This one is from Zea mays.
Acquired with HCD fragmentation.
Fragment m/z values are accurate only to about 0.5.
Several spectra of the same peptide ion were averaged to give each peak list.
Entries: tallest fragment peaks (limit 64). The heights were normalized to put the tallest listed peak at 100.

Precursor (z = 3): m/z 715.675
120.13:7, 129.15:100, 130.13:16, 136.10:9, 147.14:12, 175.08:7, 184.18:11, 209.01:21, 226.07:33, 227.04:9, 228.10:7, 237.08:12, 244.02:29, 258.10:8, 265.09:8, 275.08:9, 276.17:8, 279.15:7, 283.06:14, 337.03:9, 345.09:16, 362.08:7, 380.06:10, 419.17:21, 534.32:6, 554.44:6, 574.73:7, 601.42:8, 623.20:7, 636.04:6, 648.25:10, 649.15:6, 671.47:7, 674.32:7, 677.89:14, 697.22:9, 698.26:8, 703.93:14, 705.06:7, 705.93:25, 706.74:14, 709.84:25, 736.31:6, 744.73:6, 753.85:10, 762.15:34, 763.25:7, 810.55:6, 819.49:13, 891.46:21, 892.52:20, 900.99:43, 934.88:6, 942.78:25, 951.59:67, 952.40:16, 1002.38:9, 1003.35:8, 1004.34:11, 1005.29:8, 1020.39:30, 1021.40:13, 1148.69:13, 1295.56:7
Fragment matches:
mz,ion
147.14,y1 +K
275.08,y2 +K
362.08,y3 +S
419.17,y4 +G
534.32,y5 +D
648.25,y6 +N
891.46,y8 +EN
1020.39,y9 +E
1148.69,y10 +K
574.73,y10(2+)
1295.56,y11 +F
819.49,y14(2+) +DLN
900.99,y15(2+) +Y
951.59,y16(2+) +T
244.02,b2 +DK
345.09,b3 +T
623.20,b5 +YD
736.31,b6 +L
129.15,y1-18
258.10,y2-17
1002.38,y9-18
810.55,y14-18(2+)
226.07,b2-18
554.44,b9-18(2+)
762.15,y7 or y13(2+)
709.84,parent-18(3+)
120.13,Imm-F
136.10,Imm-Y
1021.40,y9 isotope
Best hit: DKTYDLNFKEENNDGSKK (near certain, 99%)
PTMs: none; Theoretical neutral mass: 2144.0022 Da; Matched intensity: 60%; Bond coverage: 15 of 17; Residues whose order the peaks leave open: D1-K2, E11-N12